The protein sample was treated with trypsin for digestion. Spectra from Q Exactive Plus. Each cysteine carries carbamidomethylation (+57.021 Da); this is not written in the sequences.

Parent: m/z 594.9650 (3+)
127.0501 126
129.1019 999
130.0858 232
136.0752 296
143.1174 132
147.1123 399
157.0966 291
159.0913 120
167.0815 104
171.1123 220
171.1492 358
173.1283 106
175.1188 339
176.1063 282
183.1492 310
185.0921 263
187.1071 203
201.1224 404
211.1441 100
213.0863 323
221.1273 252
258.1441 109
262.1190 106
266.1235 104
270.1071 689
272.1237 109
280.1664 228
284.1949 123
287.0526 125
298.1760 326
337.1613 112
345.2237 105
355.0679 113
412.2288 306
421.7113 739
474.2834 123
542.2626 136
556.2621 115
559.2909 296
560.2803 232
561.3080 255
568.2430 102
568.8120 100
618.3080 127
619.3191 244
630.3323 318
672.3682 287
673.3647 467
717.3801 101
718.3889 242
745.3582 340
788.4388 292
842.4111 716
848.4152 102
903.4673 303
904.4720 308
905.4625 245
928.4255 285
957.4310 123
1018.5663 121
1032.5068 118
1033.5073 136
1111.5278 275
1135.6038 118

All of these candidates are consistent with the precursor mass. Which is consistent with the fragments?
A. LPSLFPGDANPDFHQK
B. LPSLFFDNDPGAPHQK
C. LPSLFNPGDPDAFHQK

LPSLFNPGDPDAFHQK, labeled C. Matched b and y ions by option: 5 for A, 4 for B and 13 for C.

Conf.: 0.99
Assigned peaks: y(1)+ 147.1123; y(3)+ 412.2288; y(4)+ 559.2909; y(5)+ 630.3323; y(6)+ 745.3582; y(7)+ 842.4111; y(7)++ 421.7113; y(8)+ 957.4310; y(10)+ 1111.5278; y(10)++ 556.2621; b(2)+ 211.1441; b(3)+ 298.1760; b(6)+ 672.3682; y(1)-H2O+ 129.1019; y(1)-NH3+ 130.0858; y(2)-NH3+ 258.1441; y(4)-NH3+ 542.2626; b(3)-H2O+ 280.1664; a(2)+ 183.1492; PGD internal 270.1071